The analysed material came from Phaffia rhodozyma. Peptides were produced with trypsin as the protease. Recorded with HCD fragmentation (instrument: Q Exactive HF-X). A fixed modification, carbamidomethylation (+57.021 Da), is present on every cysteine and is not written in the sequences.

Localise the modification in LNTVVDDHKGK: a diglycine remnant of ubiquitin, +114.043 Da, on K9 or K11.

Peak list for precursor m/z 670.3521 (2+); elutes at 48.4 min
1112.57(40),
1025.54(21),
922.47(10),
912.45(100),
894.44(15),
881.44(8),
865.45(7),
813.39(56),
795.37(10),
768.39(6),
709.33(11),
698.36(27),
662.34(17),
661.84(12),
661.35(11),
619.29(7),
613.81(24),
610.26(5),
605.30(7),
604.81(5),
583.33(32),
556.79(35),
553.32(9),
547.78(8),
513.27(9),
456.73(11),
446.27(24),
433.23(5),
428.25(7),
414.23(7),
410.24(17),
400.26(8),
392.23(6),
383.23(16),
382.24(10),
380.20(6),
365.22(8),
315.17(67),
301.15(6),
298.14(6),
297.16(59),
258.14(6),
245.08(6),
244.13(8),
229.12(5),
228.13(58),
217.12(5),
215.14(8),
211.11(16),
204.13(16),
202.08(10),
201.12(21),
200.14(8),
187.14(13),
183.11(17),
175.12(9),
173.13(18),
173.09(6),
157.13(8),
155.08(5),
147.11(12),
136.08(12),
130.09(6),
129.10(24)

Assigned site K9: LNTVVDDHK[GG]GK. y1 at 147.11 and y2 at 204.13 can be matched with the modification on K9, but not with it on K11.

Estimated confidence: 99%
Fragment ions: 129.10 [y1-H2O]; 130.09 [y1-NH3]; 147.11 [y1]; 173.13 [int. TV-CO]; 183.11 [int. TV-H2O]; 200.14 [a2]; 201.12 [int. TV]; 204.13 [y2]; 211.11 [b2-NH3]; 228.13 [b2]; 297.16 [int. NTV-H2O]; 315.17 [int. NTV]; 380.20 [int. HK[GG]]; 400.26 [a4]; 410.24 [b4-H2O]; 414.23 [int. NTVV]; 428.25 [b4]; 446.27 [y3]; 456.73 [y7(2+)]; 547.78 [y9-H2O(2+)]; 556.79 [y9(2+)]; 583.33 [y4]; 604.81 [y10-H2O(2+)]; 605.30 [y10-NH3(2+)]; 610.26 [int. DDHK[GG]]; 613.81 [y10(2+)]; 661.35 [parent-H2O(2+)]; 661.84 [parent-NH3(2+)]; 662.34 [parent-NH3(2+) isotope]; 698.36 [y5]; 795.37 [y6-H2O]; 813.39 [y6]; 912.45 [y7]; 1112.57 [y9]